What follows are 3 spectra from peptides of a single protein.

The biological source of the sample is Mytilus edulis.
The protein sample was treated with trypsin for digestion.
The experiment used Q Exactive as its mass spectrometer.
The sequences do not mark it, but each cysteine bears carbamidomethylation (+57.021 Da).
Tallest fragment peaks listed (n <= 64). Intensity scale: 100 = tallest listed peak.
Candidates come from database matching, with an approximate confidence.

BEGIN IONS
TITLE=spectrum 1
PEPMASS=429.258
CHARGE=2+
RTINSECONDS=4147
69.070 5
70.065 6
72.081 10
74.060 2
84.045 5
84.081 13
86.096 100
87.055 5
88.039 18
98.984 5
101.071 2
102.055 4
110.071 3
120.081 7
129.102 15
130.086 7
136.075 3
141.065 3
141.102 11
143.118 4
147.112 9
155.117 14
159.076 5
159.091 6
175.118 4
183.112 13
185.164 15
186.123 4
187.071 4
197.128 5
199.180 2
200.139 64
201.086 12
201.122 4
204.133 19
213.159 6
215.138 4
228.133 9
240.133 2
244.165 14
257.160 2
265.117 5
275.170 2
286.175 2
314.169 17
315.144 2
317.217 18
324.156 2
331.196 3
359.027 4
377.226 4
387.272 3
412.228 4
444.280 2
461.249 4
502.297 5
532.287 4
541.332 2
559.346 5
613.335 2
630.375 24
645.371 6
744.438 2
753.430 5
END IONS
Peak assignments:
- 147.112: y_1
- 204.133: y_2
- 317.217: y_3
- 559.346: y_5
- 630.375: y_6
- 228.133: b_2
- 129.102: y_1-H2O
- 130.086: y_1-NH3
- 186.123: y_2-H2O
- 541.332: y_5-H2O
- 87.055: a_1
- 200.139: a_2
- 201.086: int(AE)
- 314.169: int(IAE)
- 84.045: imm E-H2O
- 84.081: imm K-NH3
- 86.096: imm L/I
- 102.055: imm E
Candidates, best first:
* NIAEIIGK | 98%

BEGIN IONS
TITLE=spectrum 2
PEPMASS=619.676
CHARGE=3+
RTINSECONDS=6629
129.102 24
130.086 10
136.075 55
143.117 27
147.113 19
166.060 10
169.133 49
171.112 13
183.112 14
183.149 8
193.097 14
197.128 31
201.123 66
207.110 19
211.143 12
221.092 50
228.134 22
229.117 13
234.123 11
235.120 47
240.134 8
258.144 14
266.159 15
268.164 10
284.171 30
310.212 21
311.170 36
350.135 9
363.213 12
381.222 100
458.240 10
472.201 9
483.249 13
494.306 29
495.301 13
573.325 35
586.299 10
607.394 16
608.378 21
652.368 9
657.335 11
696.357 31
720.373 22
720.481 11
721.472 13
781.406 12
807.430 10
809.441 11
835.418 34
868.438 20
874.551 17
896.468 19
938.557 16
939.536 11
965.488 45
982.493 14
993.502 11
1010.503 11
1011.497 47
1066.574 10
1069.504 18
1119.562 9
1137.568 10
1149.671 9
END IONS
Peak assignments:
- 147.113: y_1
- 284.171: y_2
- 381.222: y_3
- 494.306: y_4
- 607.394: y_5
- 720.481: y_6
- 938.557: y_8
- 221.092: b_2
- 129.102: y_1-H2O
- 130.086: y_1-NH3
- 266.159: y_2-H2O
- 363.213: y_3-H2O
- 874.551: y_8-CH4SO
- 1149.671: y_10-CH4SO
- 193.097: a_2
- 268.164: int(GLP)
- 310.212: int(LPV)
- 311.170: int(PVN)
- 458.240: int(PVNF)
- 586.299: int(PVNFQ)
- 657.335: int(PVNFQA)
- 136.075: imm Y
Candidates, best first:
* YGLPVNFQAM(ox)LLLPHK | 99%

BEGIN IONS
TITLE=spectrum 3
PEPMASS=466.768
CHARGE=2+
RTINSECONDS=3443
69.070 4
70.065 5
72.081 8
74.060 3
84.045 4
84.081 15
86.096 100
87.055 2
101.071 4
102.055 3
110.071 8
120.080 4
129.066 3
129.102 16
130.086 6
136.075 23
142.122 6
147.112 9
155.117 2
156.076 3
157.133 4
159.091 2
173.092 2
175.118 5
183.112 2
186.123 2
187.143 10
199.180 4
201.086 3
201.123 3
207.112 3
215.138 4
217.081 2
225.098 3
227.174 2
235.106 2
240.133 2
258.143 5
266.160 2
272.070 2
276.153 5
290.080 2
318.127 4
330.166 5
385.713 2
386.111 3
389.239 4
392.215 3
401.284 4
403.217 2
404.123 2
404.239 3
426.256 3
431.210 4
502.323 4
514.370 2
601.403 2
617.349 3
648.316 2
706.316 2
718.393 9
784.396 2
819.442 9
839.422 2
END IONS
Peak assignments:
- 147.112: y_1
- 276.153: y_2
- 389.239: y_3
- 502.323: y_4
- 617.349: y_5
- 718.393: y_6
- 819.442: y_7
- 215.138: b_2
- 431.210: b_4
- 129.102: y_1-H2O
- 130.086: y_1-NH3
- 258.143: y_2-H2O
- 187.143: a_2
- 403.217: a_4
- 199.180: int(LI-CO)
- 217.081: int(TD)
- 227.174: int(LI)
- 318.127: int(TTD)
- 330.166: int(TDL)
- 74.060: imm T
- 84.045: imm E-H2O
- 84.081: imm K-NH3
- 86.096: imm L/I
- 102.055: imm E
Candidates, best first:
* ITTDLIEK | 99%

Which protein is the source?
V-type proton ATPase subunit C (MEDL_39104, A0A8S3T543).

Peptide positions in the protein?
NIAEIIGK (90-97), YGLPVNFQAMLLLPHK (280-295), ITTDLIEK (345-352).

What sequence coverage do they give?
32 of 352 residues (9%).